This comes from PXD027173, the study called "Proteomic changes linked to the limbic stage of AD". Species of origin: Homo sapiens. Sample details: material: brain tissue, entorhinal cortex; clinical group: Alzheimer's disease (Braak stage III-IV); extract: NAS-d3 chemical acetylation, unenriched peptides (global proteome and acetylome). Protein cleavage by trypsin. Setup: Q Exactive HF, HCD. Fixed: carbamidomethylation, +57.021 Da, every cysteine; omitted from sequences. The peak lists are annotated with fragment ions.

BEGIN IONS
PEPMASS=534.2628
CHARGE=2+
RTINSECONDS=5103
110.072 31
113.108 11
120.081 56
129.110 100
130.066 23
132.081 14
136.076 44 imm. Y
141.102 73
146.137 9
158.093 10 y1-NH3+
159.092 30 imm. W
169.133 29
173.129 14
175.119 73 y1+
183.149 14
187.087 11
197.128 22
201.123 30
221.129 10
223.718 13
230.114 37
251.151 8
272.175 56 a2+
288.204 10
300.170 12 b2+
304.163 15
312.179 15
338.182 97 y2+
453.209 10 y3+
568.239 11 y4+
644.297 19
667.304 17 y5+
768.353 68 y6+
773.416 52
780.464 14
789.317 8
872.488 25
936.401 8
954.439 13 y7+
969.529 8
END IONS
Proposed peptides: {"IWTVDDYR": "99%"}
Modified residues: none; Molecular formula: C49H70N12O15; Precursor mass error: +2.5 ppm; Explained intensity: 39%; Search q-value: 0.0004; Taxon: Homo sapiens; Residues the ladder does not order: none